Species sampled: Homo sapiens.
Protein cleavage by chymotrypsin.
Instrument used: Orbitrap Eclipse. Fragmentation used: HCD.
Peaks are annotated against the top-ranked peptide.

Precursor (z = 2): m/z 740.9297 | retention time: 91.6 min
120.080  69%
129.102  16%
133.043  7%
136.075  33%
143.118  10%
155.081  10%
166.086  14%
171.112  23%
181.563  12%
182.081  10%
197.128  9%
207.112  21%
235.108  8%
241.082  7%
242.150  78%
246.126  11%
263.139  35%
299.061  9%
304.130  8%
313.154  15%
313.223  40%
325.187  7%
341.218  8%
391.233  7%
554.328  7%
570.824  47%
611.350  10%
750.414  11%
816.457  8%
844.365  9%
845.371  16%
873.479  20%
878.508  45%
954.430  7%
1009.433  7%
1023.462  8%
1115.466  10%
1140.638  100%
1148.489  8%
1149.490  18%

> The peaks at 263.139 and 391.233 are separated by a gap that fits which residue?
Peak-to-peak difference 128.094; matches lysine (K), residue mass 128.095.

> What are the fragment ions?
166.09: y1 +F
263.14: y2 +P
391.23: y3 +K
816.46: y7
873.48: y8 +G
1140.64: y11 +PGI
570.82: y11(2+)
171.11: b2 +IG
242.15: b3 +A
341.22: b4 +V
611.35: y12-18(2+)
143.12: a2
313.22: a4
155.08: internal PG
197.13: internal VP
325.19: internal GAVP
554.33: internal PSLQK
120.08: Imm-F

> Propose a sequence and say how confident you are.
IGAVPGIGPSLQKPF
Reliability: 0.99
Not ruled out: none found

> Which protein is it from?
Vacuole membrane protein 1 (VMP1, Q96GC9), residues 324 to 338.

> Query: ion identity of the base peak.
Ion: y11. m/z: 1140.638. Corresponds to the last 11 residues (PGIGPSLQKPF), charge 1+.